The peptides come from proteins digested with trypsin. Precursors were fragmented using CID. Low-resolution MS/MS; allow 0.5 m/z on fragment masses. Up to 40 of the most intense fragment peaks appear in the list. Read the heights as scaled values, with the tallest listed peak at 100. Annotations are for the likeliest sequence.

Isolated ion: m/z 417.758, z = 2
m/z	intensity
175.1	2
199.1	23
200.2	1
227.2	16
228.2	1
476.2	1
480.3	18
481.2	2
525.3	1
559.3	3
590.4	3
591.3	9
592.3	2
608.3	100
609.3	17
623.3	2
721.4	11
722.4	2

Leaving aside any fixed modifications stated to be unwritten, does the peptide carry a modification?
None to report.

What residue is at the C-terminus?
Lysine, i.e. K.

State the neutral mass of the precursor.
Evaluating 2 × (m/z − 1.00728) gives 833.501 Da.

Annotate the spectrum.
- y4, 480.3
- y5, 608.3
- y6, 721.4
- b2, 227.2
- b5, 525.3
- y5-18, 590.4
- y5-17, 591.3
- a2, 199.1
- y4+i, 481.2
- y5-17+i, 592.3
- y5+i, 609.3
- y6+i, 722.4

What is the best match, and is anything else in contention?
IIQGIYK
Certainty: 99%

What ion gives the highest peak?
What appears at m/z 608.3 is y5, namely the last 5 residues (QGIYK), charge 1+.

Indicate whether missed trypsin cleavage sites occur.
No missed sites.

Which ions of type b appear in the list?
b2 and b5.

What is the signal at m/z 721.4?
The annotation at m/z 721.4 is y6, which stands for the last 6 residues (IQGIYK), charge 1+.